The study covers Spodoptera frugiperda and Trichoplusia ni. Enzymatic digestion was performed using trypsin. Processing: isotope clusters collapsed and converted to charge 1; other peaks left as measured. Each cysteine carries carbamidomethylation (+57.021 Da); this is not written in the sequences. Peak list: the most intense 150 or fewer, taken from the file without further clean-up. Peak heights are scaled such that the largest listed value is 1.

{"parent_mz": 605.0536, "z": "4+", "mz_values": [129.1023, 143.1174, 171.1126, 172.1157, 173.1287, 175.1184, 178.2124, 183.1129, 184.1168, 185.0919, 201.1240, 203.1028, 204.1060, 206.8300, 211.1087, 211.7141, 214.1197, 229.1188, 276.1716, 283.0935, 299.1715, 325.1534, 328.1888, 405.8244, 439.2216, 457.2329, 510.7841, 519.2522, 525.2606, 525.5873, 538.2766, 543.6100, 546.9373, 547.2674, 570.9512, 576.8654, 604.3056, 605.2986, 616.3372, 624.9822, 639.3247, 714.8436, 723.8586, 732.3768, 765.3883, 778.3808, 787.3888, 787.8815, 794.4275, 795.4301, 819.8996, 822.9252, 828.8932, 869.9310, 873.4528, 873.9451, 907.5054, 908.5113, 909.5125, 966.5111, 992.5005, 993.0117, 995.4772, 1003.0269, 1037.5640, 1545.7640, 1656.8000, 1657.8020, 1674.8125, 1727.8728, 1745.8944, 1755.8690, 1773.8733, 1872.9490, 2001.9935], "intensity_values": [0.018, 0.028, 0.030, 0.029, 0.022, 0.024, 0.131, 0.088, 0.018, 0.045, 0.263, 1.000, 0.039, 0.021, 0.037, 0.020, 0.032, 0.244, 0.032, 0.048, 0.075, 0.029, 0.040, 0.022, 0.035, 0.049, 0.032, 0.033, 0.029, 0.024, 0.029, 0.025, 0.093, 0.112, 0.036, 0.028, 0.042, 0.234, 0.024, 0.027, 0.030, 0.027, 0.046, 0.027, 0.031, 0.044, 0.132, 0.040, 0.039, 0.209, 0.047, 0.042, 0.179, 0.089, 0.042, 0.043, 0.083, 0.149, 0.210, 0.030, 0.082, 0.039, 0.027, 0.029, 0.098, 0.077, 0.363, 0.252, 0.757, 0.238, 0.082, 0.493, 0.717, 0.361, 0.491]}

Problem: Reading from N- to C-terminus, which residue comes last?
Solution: That is serine (S).

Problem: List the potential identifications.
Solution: EVVEFKPHPQHMNTVVEVNPS
ID confidence: firm, 99%
Alternative assignments: none

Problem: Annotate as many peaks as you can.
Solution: 203.1028 [y2], 1674.8125 [b14], 1773.8733 [b15], 1755.8690 [b15-H2O], 2001.9935 [b17], 1656.8000 [b14-H2O], 1872.9490 [b16], 201.1240 [a2], 1657.8020 [b14-H2O+i], 229.1188 [b2], 828.8932 [b14-H2O^2], 787.3888 [b13^2], 1745.8944 [a15], 992.5005 [b17-H2O^2], 457.2329 [b4], 185.0919 [y2-H2O], 778.3808 [b13-H2O^2], 328.1888 [b3], 204.1060 [y2+i], 211.1087 [b2-H2O], 439.2216 [b4-H2O], 214.1197 [int(VN)], 276.1716 [int(FK)], 966.5111 [b8], 525.2606 [b13^3], 624.9822 [b16^3]

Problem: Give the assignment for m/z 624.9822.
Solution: The identity of the m/z 624.9822 peak is b16^3: the first 16 residues (EVVEFKPHPQHMNTVV), charge 3+.